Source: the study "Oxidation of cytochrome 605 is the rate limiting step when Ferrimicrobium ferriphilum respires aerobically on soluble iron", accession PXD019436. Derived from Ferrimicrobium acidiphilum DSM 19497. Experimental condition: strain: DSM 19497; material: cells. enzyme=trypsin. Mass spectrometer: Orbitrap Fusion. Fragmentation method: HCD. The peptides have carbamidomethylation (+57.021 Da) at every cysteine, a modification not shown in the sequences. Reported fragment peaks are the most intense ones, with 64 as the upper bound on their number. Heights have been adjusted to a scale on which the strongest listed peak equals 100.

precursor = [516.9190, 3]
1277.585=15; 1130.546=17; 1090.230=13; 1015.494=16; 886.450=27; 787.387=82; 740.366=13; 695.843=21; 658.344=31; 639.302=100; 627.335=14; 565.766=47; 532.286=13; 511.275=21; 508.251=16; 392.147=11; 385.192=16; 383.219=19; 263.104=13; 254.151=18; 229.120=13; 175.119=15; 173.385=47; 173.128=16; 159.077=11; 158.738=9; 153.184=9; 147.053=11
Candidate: ASIFDEVEFQAHR
Posterior probability: 0.99
Precursor error: -1.1 ppm; Cleavages seen: 10 of 12; Protein: DNA topoisomerase (ATP-hydrolyzing) (gyrBR, A0A0D8FW09); Residues: 180-192; Measured neutral mass: 1547.735 Da; Residues the ladder does not order: A1-S2, A11-H12
Peak annotations:
175.12,y1
383.22,y3
511.28,y4
658.34,y5
787.39,y6
886.45,y7
1015.49,y8
508.25,y8++
565.77,y9++
1277.59,y10
639.30,y10++
695.84,y11++
159.08,b2
385.19,y6-H2O++
254.15,b3-H2O
229.12,EV internal
263.10,FD internal
392.15,FDE internal